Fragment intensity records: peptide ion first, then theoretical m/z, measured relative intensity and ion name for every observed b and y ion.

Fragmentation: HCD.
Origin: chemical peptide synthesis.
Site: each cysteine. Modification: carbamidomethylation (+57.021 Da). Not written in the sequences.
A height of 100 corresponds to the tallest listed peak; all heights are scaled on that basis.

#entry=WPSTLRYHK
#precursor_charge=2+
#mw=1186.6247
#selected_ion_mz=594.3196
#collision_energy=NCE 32
m/e | I | ion
501.280 | 100.0 | y8(2+)
1001.553 | 81.0 | y8
904.500 | 65.0 | y7
147.113 | 22.0 | y1
817.468 | 21.0 | y6
284.139 | 9.0 | b2
1041.526 | 8.0 | b8
284.172 | 7.0 | y2
452.754 | 7.0 | y7(2+)
521.267 | 7.0 | b8(2+)
716.420 | 7.0 | y5
603.336 | 5.0 | y4
371.171 | 4.0 | b3
447.235 | 4.0 | y3
741.404 | 3.0 | b6
409.238 | 2.0 | y6(2+)

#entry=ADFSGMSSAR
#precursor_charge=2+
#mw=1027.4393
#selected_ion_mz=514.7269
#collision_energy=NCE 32
m/e | I | ion
695.314 | 100.0 | y7
608.282 | 88.0 | y6
420.220 | 32.0 | y4
842.383 | 30.0 | y8
187.071 | 18.0 | b2
551.261 | 17.0 | y5
175.119 | 9.0 | y1
333.188 | 7.0 | y3
334.140 | 7.0 | b3
957.409 | 6.0 | y9
421.695 | 4.0 | y8(2+)
246.156 | 3.0 | y2
421.172 | 2.0 | b4
348.161 | 1.0 | y7(2+)

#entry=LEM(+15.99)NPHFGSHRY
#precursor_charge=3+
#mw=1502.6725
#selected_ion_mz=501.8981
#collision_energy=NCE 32
m/e | I | ion
766.363 | 100.0 | y6
500.741 | 96.0 | y8(2+)
619.295 | 89.0 | y5
631.280 | 84.0 | y10(2+)
695.802 | 78.0 | y11(2+)
452.215 | 55.0 | y7(2+)
1000.475 | 50.0 | y8
243.134 | 31.0 | b2
903.422 | 25.0 | y7
557.763 | 21.0 | y9(2+)
562.273 | 13.0 | y4
182.081 | 12.0 | y1
475.241 | 11.0 | y3
1114.518 | 10.0 | y9
338.182 | 6.0 | y2
383.685 | 5.0 | y6(2+)
390.169 | 4.0 | b3
515.227 | 4.0 | b9(2+)
504.212 | 3.0 | b4
738.324 | 3.0 | b6
369.666 | 2.0 | b6(2+)
238.124 | 1.0 | y3(2+)

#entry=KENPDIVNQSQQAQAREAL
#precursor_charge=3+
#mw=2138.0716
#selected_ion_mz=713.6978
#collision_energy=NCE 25
m/e | I | ion
758.416 | 100.0 | y7
796.420 | 92.3 | b7
697.352 | 84.6 | b6
687.378 | 76.9 | y6
886.474 | 61.5 | y8
1004.496 | 61.5 | b18(2+)
132.102 | 46.1 | y1
559.320 | 46.1 | y5
691.339 | 46.1 | b12(2+)
519.764 | 38.5 | b9(2+)
563.280 | 38.5 | b10(2+)
968.977 | 38.5 | b17(2+)
1014.533 | 38.5 | y9
1101.565 | 38.5 | y10
488.283 | 30.8 | y4
584.267 | 30.8 | b5
372.188 | 23.1 | b3
443.741 | 23.1 | y8(2+)
726.857 | 23.1 | b13(2+)
910.463 | 23.1 | b8
1038.521 | 23.1 | b9
203.139 | 15.4 | y2
349.179 | 15.4 | b6(2+)
455.735 | 15.4 | b8(2+)
627.310 | 15.4 | b11(2+)